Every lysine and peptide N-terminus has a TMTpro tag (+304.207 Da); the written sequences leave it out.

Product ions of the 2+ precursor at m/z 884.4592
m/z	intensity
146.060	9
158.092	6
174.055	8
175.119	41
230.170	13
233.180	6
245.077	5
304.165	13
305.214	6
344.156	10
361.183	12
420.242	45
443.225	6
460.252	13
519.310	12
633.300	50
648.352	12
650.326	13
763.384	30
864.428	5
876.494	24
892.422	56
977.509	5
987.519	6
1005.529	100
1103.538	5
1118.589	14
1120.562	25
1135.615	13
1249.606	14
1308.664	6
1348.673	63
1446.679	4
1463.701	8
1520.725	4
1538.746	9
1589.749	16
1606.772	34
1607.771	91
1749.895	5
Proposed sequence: DVEDEILW[Trp->Kynurenin]VGER
Match confidence: 90%
Mods: oxidation to kynurenine on W8
Elemental formula: C71[13C]7H123N17[15N]2O27
Explained intensity: 73%
Bond coverage: 10 of 11
Protein match: Spectrin beta chain, non-erythrocytic 1 (Sptbn1, Q62261)
Protein's organism: Mus musculus
Identified fragments: 1005.529 [y8] | 1348.673 [y11] | 892.422 [b5] | 633.300 [y5-17] | 420.242 [b1] | 175.119 [y1] | 763.384 [b4] | 1120.562 [y9] | 876.494 [y7] | 1249.606 [y10] | 1118.589 [b7] | 650.326 [y5] | 460.252 [y4] | 304.165 [y2] | 648.352 [b3] | 361.183 [y3] | 519.310 [b2] | 344.156 [y3-17] | 305.214 [tag ion] | 158.092 [y1-17] | 987.519 [y8-18] | 443.225 [y4-17] | 1308.664 [b8] | 864.428 [a5] | 1103.538 [y9-17] | 245.077 [internal ED]

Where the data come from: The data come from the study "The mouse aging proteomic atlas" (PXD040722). Species sampled: Mus musculus. Enzymatic digestion was performed using trypsin. MS/MS acquired on Orbitrap Fusion Lumos.